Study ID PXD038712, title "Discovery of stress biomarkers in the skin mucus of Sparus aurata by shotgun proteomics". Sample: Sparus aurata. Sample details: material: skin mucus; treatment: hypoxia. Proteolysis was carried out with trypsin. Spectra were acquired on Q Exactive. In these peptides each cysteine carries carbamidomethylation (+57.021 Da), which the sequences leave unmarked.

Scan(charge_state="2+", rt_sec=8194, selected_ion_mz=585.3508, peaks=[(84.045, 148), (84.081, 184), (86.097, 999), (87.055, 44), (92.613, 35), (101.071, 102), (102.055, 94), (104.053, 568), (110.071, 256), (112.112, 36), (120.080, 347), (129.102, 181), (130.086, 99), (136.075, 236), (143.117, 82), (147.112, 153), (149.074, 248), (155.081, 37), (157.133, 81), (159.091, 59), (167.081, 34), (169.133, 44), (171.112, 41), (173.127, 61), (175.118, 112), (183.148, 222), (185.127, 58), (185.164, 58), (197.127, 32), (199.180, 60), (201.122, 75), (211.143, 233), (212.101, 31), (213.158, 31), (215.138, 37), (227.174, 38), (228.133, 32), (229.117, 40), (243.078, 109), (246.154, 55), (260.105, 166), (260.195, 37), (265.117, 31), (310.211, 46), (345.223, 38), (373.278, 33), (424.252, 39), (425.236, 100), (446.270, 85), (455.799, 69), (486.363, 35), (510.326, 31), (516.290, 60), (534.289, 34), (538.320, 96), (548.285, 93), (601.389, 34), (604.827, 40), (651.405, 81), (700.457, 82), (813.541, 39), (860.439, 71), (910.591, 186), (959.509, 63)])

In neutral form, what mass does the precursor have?
Evaluating 2 × (m/z − 1.00728) gives 1168.687 Da.

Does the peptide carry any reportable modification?
No modifications to list.

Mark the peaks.
86.097 is Imm-L/I, 104.053 is Imm-M, 910.591 is y8, 84.081 is Imm-K-NH3, 129.102 is y1-H2O, 260.105 is b2, 147.112 is y1, 84.045 is Imm-Q-NH3, 243.078 is b2-NH3, 101.071 is Imm-Q, 425.236 is int PIVD, 130.086 is y1-NH3, 538.320 is int PIVDI, 700.457 is y6, 651.405 is int PIVDIL, 455.799 is y8(2+), 310.211 is int PIV, 813.541 is y7, 260.195 is y2, 486.363 is y4, 601.389 is y5, 373.278 is y3

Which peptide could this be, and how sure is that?
MQPIVDILLK - high, 99%

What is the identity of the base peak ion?
Ion Imm-L/I is the peak at m/z 86.097: the immonium ion of leucine or isoleucine.

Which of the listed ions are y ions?
y1, y2, y3, y4, y5, y6, y7 and y8.